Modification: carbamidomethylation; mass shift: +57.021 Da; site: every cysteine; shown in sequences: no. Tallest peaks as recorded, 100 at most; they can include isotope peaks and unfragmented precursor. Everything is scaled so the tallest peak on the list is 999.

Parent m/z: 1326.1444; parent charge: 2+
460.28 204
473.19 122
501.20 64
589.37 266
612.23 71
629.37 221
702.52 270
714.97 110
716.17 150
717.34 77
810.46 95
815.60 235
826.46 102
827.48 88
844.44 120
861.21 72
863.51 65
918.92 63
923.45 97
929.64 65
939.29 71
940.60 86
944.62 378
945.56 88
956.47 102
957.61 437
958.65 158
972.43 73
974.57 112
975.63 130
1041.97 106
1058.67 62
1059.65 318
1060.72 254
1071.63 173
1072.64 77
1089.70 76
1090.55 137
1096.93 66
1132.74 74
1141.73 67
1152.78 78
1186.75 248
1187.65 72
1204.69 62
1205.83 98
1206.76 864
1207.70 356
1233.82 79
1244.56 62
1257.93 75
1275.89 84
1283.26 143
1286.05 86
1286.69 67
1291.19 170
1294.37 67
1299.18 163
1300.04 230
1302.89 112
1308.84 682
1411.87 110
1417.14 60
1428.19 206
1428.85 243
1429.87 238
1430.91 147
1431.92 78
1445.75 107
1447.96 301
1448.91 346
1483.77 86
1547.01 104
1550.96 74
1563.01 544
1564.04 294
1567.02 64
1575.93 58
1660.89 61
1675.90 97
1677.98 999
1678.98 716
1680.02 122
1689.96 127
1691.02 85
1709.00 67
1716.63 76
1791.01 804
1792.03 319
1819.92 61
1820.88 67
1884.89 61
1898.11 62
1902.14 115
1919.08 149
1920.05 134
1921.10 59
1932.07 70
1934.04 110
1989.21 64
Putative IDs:
#1 QNQFQSQIDDQIFDELLELAEK	99%
Modified residues: none | Molecular formula: C116H179N29O42 | Error: -0.8 ppm | Matched intensity: 59% | Bonds covered: 12 of 21 | Taxon: Bacillus subtilis
Fragment ions: 1677.98 [y14], 1206.76 [y10], 1791.01 [y15], 1678.98 [y14 isotope], 1563.01 [y13], 957.61 [b8-NH3], 944.62 [y8], 1207.70 [y10 isotope], 1792.03 [y15 isotope], 1059.65 [y9], 1447.96 [y12], 1564.04 [y13 isotope], 702.52 [y6], 589.37 [y5], 1060.72 [y9 isotope], 1186.75 [b10-H2O], 815.60 [y7], 629.37 [b5-NH3], 460.28 [y4], 1071.63 [b9-H2O], 958.65 [b8-NH3 isotope], 1919.08 [y16], 1920.05 [y16 isotope], 844.44 [b7-NH3], 1902.14 [y16-NH3], 974.57 [b8], 1445.75 [b12], 956.47 [b8-H2O], 945.56 [y8 isotope], 1089.70 [b9], 1932.07 [b16-H2O], 1820.88 [b15-NH3 isotope], 501.20 [b4-NH3], 1989.21 [y17-NH3], 1204.69 [b10], 1058.67 [y18-H2O++], 1660.89 [y14-NH3], 1819.92 [b15-NH3], 1575.93 [b13-NH3]

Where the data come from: In terms of species, the sample is from Bacillus subtilis subsp. subtilis str. 168. Conditions of this sample: strain: 168 trp+; material: cells (intracellular proteins); extract: Lys-C digest; method: LTQ Orbitrap Elite, CID. The peptide ions were fragmented by CID. Low-resolution MS/MS; allow 0.5 m/z on fragment masses.